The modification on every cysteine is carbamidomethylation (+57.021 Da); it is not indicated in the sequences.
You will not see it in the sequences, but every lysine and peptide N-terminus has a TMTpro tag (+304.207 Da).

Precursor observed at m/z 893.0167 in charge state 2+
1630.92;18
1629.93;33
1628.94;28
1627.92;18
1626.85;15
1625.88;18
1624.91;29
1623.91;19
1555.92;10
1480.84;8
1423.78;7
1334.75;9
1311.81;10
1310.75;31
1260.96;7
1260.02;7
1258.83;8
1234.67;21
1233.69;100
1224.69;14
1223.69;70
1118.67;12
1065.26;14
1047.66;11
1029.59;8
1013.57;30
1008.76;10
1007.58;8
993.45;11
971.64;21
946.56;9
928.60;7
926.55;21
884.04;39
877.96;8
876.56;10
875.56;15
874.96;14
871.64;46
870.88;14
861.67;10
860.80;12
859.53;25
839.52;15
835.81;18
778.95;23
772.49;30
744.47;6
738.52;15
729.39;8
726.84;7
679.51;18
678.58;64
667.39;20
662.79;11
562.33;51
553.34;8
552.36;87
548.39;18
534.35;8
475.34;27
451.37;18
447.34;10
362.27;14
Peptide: GLSPLSSTADTK
Match confidence: 99%
Calculated monoisotopic mass: 1784.0177 Da
Share of listed intensity explained: 56%
Bond coverage: 10 of 11
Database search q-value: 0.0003
Protein: Apoptotic chromatin condensation inducer in the nucleus (Acin1, E9PST5)
Protein positions: 477-488
Protein's organism: Rattus norvegicus
Neutral mass: 1784.019 Da
Residues whose order the peaks leave open: P4-L5
Annotation: b10 at 1233.69; y2 at 552.36; y9 at 1223.69; b3 at 562.33; precursor-H2O²⁺ at 884.04; y10 at 1310.75; y7 at 1013.57; b5 at 772.49; b2 at 475.34; b6 at 859.53; b10 13C at 1234.67; y6 at 926.55; y3 at 667.39; y1 at 451.37; y4 at 738.52; y5 at 839.52; b1 at 362.27; y9 13C at 1224.69; b9 at 1118.67; b8 at 1047.66; a2 at 447.34; y10 13C at 1311.81; b11 at 1334.75; b7 at 946.56; b8-H2O at 1029.59; a3 or y2-H2O at 534.35; y2 13C at 553.34; y11 at 1423.78; b7-H2O at 928.60; a5 at 744.47

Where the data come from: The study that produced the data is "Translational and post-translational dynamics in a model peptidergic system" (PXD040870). The biological source of the sample is Rattus norvegicus. Conditions of this sample: strain: Sprague Dawley; material: supraoptic nucleus (neuronal cell bodies); group: treatments mixed within TMT plex: control and 48 h water deprivation; fraction: 13. The proteins had been digested by trypsin. MS/MS on Orbitrap Fusion Lumos, fragmentation by CID. Fragment masses are of low resolution, good to about 0.5 m/z.